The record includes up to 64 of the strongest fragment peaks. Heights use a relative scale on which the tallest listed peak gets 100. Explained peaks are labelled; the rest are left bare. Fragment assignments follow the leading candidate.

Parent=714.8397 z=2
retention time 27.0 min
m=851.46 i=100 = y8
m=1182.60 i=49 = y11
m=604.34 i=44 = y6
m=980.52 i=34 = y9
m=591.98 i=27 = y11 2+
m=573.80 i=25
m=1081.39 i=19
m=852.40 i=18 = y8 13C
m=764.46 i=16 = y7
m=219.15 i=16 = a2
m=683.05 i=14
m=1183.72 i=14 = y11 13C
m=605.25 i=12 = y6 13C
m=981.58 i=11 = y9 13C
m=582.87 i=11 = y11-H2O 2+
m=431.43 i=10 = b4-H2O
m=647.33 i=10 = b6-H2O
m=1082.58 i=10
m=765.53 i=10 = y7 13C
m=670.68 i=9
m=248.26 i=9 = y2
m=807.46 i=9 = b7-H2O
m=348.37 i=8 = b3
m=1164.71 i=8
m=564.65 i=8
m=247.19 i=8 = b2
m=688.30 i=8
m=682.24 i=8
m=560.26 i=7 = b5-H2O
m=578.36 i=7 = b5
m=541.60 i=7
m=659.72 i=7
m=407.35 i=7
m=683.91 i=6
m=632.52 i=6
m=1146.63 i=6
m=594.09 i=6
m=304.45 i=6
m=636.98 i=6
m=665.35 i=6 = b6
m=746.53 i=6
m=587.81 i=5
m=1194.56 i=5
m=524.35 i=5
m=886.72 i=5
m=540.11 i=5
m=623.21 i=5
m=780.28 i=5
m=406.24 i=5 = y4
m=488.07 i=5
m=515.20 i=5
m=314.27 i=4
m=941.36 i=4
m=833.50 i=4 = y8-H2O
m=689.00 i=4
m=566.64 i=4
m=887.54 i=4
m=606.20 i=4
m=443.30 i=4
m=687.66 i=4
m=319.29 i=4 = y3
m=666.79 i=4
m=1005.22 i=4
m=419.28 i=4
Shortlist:
#1 FVTTESC[+57.0215]PTSATK, almost certain, 99%
Modifications: carbamidomethylation on C7 | Calculated mass: 1427.6602 Da | Explained intensity: 63% | Backbone bonds with an ion: 9 of 12 | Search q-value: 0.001 | Peptide ends: one end was not made by the enzyme | Residues the ladder does not order: F1-V2, P8-T9, T12-K13

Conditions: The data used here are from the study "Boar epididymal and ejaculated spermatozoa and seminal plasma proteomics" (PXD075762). The sample was taken from Sus scrofa domesticus. Experimental condition: strain: Pietrain; material: epididymal spermatozoa; health: mature fertile; fraction: gel band 18; extract: SDS extraction, SDS-PAGE in-gel tryptic digest. Peptides were generated by digestion with trypsin. Instrument used: LTQ Orbitrap Velos. Fragmentation used: CID. Low-resolution MS/MS; allow 0.5 m/z on fragment masses.